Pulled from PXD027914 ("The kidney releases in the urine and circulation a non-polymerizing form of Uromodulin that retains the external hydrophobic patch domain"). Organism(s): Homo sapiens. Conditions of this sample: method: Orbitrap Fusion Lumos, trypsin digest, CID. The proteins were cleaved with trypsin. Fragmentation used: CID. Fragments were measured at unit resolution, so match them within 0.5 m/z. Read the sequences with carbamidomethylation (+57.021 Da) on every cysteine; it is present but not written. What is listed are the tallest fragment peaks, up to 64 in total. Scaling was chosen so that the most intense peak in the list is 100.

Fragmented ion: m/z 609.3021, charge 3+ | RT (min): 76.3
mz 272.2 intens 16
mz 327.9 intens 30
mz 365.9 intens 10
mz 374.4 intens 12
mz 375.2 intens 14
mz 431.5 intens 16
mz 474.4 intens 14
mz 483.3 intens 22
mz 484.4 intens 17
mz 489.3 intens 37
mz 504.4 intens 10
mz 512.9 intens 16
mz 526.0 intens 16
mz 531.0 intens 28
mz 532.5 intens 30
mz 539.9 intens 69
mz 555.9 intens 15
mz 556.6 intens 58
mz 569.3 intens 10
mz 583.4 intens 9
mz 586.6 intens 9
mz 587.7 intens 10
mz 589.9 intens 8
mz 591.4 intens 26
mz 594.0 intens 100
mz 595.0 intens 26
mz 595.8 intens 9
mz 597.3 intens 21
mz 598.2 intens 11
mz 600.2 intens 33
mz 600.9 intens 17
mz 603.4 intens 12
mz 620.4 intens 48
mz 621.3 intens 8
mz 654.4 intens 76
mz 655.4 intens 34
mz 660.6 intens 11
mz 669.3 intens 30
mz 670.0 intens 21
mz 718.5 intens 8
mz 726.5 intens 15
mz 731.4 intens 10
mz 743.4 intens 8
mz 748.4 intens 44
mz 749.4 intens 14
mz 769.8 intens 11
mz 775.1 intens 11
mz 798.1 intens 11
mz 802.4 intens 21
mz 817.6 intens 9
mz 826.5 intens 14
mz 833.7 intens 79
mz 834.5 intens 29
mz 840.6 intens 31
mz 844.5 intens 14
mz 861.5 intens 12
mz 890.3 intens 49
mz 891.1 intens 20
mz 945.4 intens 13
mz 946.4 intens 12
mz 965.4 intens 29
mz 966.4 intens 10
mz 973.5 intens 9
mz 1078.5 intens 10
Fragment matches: y3 = 375.2 | y7^2 = 431.5 | b8-18^2 = 474.4 | b8^2 = 483.3 | y4 = 489.3 | y8^2 = 512.9 | b9^2 = 539.9 | y9^2 = 569.3 | y5 = 620.4 | y5 13C = 621.3 | b11^2 = 669.3 | y11^2 = 670.0 | b12^2 = 726.5 | y6-17 = 731.4 | y6 = 748.4 | y6 13C = 749.4 | b13^2 = 769.8 | b7 = 802.4 | b14^2 = 826.5 | y7-17 = 844.5 | y7 = 861.5 | b8 = 965.4 | b8 13C = 966.4 | b9 = 1078.5
Likeliest peptide: [+43.0058]-DNSKNSLYLQMNSLR (favoured, 80%) / something unlisted (outside chance, 20%)